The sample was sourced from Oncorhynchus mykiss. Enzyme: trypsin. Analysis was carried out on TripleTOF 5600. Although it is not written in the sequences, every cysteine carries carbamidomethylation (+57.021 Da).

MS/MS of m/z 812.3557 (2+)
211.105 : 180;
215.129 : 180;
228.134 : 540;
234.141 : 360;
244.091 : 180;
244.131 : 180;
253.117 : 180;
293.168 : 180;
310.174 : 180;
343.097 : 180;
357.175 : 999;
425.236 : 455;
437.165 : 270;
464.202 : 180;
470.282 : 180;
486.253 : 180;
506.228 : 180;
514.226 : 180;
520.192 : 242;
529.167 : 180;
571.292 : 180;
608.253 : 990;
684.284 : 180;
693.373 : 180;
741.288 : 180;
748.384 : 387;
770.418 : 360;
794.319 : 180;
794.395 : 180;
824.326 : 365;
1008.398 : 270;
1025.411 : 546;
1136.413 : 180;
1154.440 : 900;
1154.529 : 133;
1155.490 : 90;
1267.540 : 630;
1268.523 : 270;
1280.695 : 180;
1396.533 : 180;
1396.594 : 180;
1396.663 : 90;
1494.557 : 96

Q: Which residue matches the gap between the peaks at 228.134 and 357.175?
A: The gap is 129.041, which matches glutamate (E), residue mass 129.043.

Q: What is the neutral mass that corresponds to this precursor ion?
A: It comes to 1622.697 Da, via (m/z − 1.00728) × 2.

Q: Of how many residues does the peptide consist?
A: Number of residues: 15.

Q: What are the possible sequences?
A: INELESNSEGSDDSK
Posterior probability: 99%

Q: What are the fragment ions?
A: 211.11 b(2)-NH3, 228.13 b(2), 234.14 y(2), 244.09 int NE, 357.18 b(3), 464.20 y(4), 608.25 y(6), 824.33 y(8), 1025.41 y(10), 1136.41 y(11)-H2O, 1154.44 y(11), 1267.54 y(12), 1396.59 y(13)

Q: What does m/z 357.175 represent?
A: m/z 357.175 represents b(3), namely the first 3 residues (INE), charge 1+.